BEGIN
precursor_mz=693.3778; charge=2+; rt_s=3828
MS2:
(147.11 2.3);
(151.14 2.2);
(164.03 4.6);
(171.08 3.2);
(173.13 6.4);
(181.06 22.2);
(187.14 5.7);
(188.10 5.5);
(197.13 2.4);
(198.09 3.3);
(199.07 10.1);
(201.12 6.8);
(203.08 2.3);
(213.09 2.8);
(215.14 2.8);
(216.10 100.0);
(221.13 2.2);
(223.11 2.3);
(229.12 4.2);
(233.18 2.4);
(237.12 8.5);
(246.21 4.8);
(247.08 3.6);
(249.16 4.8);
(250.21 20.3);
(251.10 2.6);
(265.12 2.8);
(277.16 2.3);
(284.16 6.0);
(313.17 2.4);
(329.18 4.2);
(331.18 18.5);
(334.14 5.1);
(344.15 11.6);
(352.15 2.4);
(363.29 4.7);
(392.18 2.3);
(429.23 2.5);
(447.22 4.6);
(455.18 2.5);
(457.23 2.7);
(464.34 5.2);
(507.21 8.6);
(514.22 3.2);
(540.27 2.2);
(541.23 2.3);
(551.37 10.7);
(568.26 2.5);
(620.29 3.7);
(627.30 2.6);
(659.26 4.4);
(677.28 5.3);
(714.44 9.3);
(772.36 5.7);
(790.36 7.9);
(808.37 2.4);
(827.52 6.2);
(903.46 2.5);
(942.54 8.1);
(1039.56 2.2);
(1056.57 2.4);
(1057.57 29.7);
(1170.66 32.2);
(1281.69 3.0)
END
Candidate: SQIDDLYSTIK(+4.03)V
Chance of being right: 99%
Modifications: a SILAC label on K11 | Molecular formula: C61H96[2H]4N14O22 | Calculated monoisotopic mass: 1384.7388 Da | Error: +1.6 ppm | Matched intensity: 69% | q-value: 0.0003 | Protein: Long-chain-fatty-acid--CoA ligase 1 (ACSL1, P33121) | Order not shown by the fragments: S1-Q2, K11-V12
Peak assignments: 250.21 is y2, 363.29 is y3, 464.34 is y4, 551.37 is y5, 714.44 is y6, 827.52 is y7, 942.54 is y8, 1057.57 is y9, 1170.66 is y10, 216.10 is b2, 329.18 is b3, 233.18 is y2-NH3, 1039.56 is y9-H2O, 1281.69 is y11-NH3, 198.09 is b2-H2O, 199.07 is b2-NH3, 541.23 is b5-H2O, 188.10 is a2, 187.14 is TI-CO internal, 197.13 is TI-H2O internal, 201.12 is ID-CO internal, 215.14 is TI internal, 223.11 is YS-CO internal, 229.12 is ID internal, 246.21 is IK(+4.03) internal, 249.16 is LY-CO internal, 251.10 is YS internal, 277.16 is LY internal, 344.15 is IDD internal, 352.15 is YST internal, 392.18 is DLY internal, 457.23 is IDDL internal, 507.21 is DDLY internal

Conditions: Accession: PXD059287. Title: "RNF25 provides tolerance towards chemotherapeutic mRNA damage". This one is from Homo sapiens. The sample: strain: HAP1; material: cells; dose: 5 µM; time: 4 hours; extract: diGly (ubiquitin remnant) peptide enrichment. The proteins underwent trypsin digestion. The instrument was Q Exactive Plus, and the fragmentation method was HCD.